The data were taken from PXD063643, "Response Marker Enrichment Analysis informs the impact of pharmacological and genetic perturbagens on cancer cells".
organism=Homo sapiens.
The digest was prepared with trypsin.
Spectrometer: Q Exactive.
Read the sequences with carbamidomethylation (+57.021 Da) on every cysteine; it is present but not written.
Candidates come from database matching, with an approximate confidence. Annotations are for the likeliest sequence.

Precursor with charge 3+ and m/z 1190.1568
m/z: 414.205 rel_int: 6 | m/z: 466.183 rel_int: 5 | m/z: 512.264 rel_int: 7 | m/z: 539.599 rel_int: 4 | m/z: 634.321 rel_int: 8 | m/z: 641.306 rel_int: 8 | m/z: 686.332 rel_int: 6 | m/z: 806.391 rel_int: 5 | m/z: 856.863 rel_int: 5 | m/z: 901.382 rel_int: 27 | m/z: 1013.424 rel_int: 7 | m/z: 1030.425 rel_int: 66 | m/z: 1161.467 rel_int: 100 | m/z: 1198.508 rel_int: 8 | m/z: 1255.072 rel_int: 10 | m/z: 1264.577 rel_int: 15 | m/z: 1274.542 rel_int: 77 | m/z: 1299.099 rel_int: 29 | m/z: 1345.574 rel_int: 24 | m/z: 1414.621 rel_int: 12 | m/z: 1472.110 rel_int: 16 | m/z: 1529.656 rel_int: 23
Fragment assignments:
m/z 512.264: y4
m/z 641.306: y5
m/z 901.382: y7
m/z 1030.425: y8
m/z 1161.467: y9
m/z 1274.542: y10
m/z 1345.574: y11
m/z 1198.508: b11
m/z 1299.099: y22-H3PO4 2+
Leading candidate: GGLWDDDDAPRPS[Phospho]QFEEDLALMEEMEAEHR
ID confidence: 90%
Mods: phosphorylation on S13
Calculated mass: 3567.4596 Da
Precursor error: -3.1 ppm
Intensity explained: 74%
Bonds covered: 8 of 29
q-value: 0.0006
Species: Homo sapiens
Precursor neutral mass: 3567.449 Da